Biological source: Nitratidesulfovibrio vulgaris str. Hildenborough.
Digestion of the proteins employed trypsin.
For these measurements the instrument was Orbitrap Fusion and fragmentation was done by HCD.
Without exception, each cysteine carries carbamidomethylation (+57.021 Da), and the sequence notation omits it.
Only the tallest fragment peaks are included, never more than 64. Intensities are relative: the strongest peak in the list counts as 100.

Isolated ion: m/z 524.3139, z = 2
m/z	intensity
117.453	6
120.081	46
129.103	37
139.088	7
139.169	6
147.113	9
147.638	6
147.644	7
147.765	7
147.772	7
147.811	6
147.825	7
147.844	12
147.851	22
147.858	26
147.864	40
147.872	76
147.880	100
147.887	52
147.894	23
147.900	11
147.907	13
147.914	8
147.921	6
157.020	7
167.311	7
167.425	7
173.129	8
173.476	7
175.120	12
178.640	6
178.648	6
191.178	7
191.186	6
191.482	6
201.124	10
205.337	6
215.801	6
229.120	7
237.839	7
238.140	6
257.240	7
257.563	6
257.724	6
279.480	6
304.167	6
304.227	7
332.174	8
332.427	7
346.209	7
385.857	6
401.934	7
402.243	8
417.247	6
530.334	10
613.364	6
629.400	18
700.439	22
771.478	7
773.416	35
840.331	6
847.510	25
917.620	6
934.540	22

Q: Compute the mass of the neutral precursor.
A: A neutral mass of 1046.613 Da follows from (m/z − 1.00728) × 2.

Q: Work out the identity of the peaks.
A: y1+ +K (147.113) | y4+ +AGA (346.209) | y5+ +A (417.247) | y6+ +L (530.334) | y7+ +V (629.400) | y8+ +A (700.439) | y9+ +F (847.510) | y10+ +S (934.540) | b2+ +IS (201.124) | y1-H2O+ (129.103) | a2+ (173.129) | imm(F) (120.081)

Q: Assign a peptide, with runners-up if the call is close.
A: ISFAVLAAGAK (99%)

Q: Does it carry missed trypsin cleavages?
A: No missed sites.

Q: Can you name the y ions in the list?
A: y1, y4, y5, y6, y7, y8, y9 and y10.

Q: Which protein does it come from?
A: histidine kinase (DVU_2677, Q728C6), residues 346 to 356.

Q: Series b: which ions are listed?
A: b2.